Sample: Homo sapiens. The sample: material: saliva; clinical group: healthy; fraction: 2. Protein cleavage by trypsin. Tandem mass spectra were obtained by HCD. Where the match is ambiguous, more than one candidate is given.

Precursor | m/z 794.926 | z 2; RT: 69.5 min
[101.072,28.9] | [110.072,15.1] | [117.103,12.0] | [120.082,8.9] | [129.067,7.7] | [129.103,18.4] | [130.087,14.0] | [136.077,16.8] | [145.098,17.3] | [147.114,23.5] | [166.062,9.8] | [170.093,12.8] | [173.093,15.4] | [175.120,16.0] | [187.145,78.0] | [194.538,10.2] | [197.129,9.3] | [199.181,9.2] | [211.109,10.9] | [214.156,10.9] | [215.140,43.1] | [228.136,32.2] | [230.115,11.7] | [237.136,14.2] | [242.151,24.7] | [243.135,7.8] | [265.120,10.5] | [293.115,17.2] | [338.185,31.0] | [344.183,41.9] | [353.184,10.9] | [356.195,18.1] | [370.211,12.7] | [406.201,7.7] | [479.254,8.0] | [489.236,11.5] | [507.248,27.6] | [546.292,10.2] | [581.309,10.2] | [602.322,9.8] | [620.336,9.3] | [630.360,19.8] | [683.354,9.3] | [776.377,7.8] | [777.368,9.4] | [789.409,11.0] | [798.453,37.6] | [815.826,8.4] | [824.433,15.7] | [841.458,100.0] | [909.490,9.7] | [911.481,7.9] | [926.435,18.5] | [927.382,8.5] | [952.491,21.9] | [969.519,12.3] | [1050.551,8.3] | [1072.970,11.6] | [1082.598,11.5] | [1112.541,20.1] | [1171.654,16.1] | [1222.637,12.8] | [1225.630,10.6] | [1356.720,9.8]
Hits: {"TIEYLQPN(deam)PASRAK": "favoured", "TIEYLQPNPASR(cit)AK": "outside chance"}
Ions assigned (best match): [(147.114, "y1"), (841.458, "y8"), (969.519, "y9"), (1082.598, "y10"), (215.140, "b2"), (344.183, "b3"), (507.248, "b4"), (620.336, "b5"), (129.103, "y1-18"), (130.087, "y1-17"), (824.433, "y8-17"), (952.491, "y9-17"), (197.129, "b2-18"), (489.236, "b4-18"), (602.322, "b5-18"), (187.145, "a2"), (479.254, "a4"), (214.156, "internal LQ-28"), (242.151, "internal LQ"), (243.135, "internal IE"), (265.120, "internal EY-28"), (293.115, "internal EY"), (406.201, "internal IEY"), (101.072, "imm Q"), (136.077, "imm Y")]